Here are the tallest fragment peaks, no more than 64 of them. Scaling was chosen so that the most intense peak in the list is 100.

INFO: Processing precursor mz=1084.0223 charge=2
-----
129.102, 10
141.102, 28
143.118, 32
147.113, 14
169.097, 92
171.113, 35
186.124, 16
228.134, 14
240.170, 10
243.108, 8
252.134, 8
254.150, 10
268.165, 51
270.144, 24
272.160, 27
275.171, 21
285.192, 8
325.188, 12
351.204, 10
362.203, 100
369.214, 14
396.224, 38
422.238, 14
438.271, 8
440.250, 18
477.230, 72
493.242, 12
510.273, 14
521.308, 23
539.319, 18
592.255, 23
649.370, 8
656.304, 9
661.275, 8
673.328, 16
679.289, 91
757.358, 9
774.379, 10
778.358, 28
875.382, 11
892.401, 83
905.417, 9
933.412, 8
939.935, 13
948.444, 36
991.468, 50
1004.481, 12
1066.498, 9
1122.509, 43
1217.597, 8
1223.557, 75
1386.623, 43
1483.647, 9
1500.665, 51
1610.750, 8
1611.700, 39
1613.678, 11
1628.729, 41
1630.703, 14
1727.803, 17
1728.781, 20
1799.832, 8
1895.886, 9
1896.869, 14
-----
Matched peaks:
147.113 y1+
275.171 y3+
362.203 y4+
477.230 y5+
592.255 y6+
679.289 y7+
778.358 y8+
892.401 y9+
991.468 y10+
1122.509 y11+
1223.557 y12+
1386.623 y13+
1500.665 y14+
1628.729 y15+
1727.803 y16+
1895.886 y18+
948.444 y18++
171.113 b2+
272.160 b3+
369.214 b4+
440.250 b5+
539.319 b6+
129.102 y1-H2O+
661.275 y7-H2O+
875.382 y9-NH3+
1483.647 y14-NH3+
1611.700 y15-NH3+
939.935 y18-NH3++
254.150 b3-H2O+
351.204 b4-H2O+
422.238 b5-H2O+
521.308 b6-H2O+
649.370 b7-H2O+
143.118 a2+
141.102 PA-CO internal
169.097 PA internal
228.134 VQ internal
243.108 QN internal
252.134 TPA-H2O internal
268.165 PAV internal
270.144 TPA internal
396.224 PAVQ internal
673.328 PAVQNY internal
Likeliest peptide: GLTPAVQNYTMVNVSDN(deam)SGAK
Chance of being right: 99%
Molecular formula: C91H147N25O34S | Calculated mass: 2166.0263 Da | Bonds covered: 18 of 20 | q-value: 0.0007 | Residues the ladder does not order: G1-L2, G19-A20

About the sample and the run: The sample: organism: Metallosphaera javensis; material: whole cells; treatment: none (host monoculture). Digestion of the proteins employed trypsin. Peptides were fragmented with HCD and the spectra were recorded on Orbitrap Exploris 480.